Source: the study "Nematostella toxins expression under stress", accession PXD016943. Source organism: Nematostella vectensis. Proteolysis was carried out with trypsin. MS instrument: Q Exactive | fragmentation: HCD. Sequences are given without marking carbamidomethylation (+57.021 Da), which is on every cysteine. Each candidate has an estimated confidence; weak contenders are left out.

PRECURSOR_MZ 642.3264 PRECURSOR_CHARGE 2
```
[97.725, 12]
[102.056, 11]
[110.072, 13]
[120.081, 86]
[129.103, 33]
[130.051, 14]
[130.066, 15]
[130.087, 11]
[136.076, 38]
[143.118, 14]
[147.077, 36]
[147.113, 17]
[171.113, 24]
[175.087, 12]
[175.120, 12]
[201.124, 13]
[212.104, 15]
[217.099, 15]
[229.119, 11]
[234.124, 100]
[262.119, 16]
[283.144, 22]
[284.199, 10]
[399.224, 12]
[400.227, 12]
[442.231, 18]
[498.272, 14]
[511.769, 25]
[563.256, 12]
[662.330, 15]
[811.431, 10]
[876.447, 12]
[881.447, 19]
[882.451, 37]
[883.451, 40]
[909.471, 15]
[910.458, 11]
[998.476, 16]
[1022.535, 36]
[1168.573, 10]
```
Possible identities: {"NFPNAIEHTLQ": "tentative"}
Neutral mass: 1282.638 Da
Annotated peaks: 102.056 = imm(E), 110.072 = imm(H), 120.081 = imm(F), 130.051 = y1-NH3, 147.077 = y1, 212.104 = internal PN, 234.124 = a2, 262.119 = b2, 283.144 = internal PNA, 498.272 = y4, 511.769 = y9++, 662.330 = internal PNAIEH, 811.431 = y7, 1022.535 = y9